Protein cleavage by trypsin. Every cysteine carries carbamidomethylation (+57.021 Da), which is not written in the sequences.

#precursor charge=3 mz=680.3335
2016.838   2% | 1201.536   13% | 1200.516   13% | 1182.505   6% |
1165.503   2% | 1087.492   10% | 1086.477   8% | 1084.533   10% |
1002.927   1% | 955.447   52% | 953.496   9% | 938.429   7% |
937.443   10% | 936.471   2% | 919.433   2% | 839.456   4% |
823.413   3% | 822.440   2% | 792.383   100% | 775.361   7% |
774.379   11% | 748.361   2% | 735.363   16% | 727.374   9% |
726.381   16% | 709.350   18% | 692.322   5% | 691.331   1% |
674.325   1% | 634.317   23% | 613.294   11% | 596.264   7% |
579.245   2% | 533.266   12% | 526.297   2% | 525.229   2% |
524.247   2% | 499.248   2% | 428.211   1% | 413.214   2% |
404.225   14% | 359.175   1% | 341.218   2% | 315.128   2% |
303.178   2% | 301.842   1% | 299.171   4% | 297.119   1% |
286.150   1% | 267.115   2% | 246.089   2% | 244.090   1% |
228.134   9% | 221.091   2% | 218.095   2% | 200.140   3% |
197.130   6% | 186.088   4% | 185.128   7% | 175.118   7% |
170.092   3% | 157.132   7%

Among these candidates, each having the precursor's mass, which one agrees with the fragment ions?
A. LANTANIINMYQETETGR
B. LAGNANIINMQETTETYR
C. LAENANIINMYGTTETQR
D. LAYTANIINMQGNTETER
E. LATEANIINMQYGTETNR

C, i.e. LAENANIINMYGTTETQR. b and y ions matched to peaks: 4 for A, 2 for B, 18 for C, 3 for D and 2 for E.

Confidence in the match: 99%
Assignments: 157.132 -> a2, 175.118 -> y1, 185.128 -> b2, 186.088 -> internal-NA, 200.140 -> internal-NI-28, 218.095 -> internal-NM-28, 221.091 -> internal-YG, 228.134 -> internal-NI, 244.090 -> internal-EN, 246.089 -> internal-NM, 286.150 -> y2-17, 297.119 -> internal-AEN-18, 299.171 -> internal-ANI, 303.178 -> y2, 315.128 -> internal-AEN, 341.218 -> internal-NII, 359.175 -> y6-18(2+), 404.225 -> y3, 413.214 -> internal-NANI, 428.211 -> b4, 499.248 -> b5, 533.266 -> y4, 596.264 -> b6-17, 613.294 -> b6, 634.317 -> y5, 674.325 -> precursor-18(3+), 709.350 -> b7-17, 726.381 -> b7, 735.363 -> y6, 774.379 -> y7-18, 775.361 -> y7-17, 792.383 -> y7, 822.440 -> b8-17, 839.456 -> b8, 919.433 -> y16-17(2+), 936.471 -> b9-17, 937.443 -> y8-18, 938.429 -> y8-17, 953.496 -> b9, 955.447 -> y8, 1084.533 -> b10, 1086.477 -> y9, 1182.505 -> y10-18, 1200.516 -> y10